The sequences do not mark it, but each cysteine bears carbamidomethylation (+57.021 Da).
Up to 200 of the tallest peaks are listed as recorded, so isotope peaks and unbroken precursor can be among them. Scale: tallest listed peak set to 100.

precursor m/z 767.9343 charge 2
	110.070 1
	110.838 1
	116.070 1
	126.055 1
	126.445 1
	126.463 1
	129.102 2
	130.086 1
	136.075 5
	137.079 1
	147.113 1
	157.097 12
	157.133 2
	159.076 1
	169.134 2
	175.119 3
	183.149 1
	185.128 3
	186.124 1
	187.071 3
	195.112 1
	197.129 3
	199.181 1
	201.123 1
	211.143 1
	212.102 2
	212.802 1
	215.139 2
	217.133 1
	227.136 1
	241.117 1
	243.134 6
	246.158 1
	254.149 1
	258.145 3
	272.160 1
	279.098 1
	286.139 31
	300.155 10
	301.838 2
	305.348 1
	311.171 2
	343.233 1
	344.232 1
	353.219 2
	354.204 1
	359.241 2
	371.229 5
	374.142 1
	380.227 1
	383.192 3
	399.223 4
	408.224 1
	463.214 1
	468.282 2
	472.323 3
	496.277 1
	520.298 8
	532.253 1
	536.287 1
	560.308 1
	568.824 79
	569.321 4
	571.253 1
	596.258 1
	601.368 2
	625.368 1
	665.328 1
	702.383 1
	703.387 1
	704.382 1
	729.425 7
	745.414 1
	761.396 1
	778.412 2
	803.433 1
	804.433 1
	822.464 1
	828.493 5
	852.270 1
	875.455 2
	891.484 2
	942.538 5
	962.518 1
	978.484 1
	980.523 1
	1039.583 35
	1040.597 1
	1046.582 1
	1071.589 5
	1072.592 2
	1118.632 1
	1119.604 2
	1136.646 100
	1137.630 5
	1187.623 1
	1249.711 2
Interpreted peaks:
m/z 175.119: y1 +R
m/z 246.158: y2 +A
m/z 359.241: y3 +I
m/z 472.323: y4 +I
m/z 601.368: y5 +E
m/z 729.425: y6 +Q
m/z 828.493: y7 +V
m/z 942.538: y8 +N
m/z 1039.583: y9 +P
m/z 520.298: y9(2+)
m/z 1136.646: y10 +P
m/z 568.824: y10(2+)
m/z 625.368: y11(2+) +L
m/z 157.097: b2 +VG
m/z 286.139: b3 +E
m/z 399.223: b4 +L
m/z 496.277: b5 +P
m/z 1118.632: y10-18
m/z 1119.604: y10-17
m/z 560.308: y10-17(2+)
m/z 129.102: a2
m/z 258.145: a3
m/z 371.229: a4
m/z 468.282: a5
m/z 157.133: internal IA-28
m/z 159.076: internal GE-28
m/z 183.149: internal LP-28
m/z 185.128: internal IA
m/z 187.071: internal GE
m/z 195.112: internal PP
m/z 211.143: internal LP
m/z 212.102: internal PN
m/z 215.139: internal EL-28
m/z 243.134: internal EL
m/z 300.155: internal GEL
m/z 311.171: internal PNV
m/z 408.224: internal PPNV
m/z 665.328: internal PPNVQE
m/z 569.321: y10(2+)+i
Putative peptide: VGELPPNVQEIIAR
Match confidence: 99%
Modifications: none
Theoretical neutral mass: 1533.8515 Da
Intensity explained: 84%
Backbone bonds with an ion: 12 of 13
Taxon: Sordaria macrospora
Measured neutral mass: 1533.854 Da

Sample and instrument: Species of origin: Sordaria macrospora. Experimental condition: strain: R19027 (wild type); genotype: wild type; genome: PRJNA391581; material: mycelium; time: 7 days; medium: BMM liquid medium; method: trypsin digestion, pH 8. The proteins underwent trypsin digestion.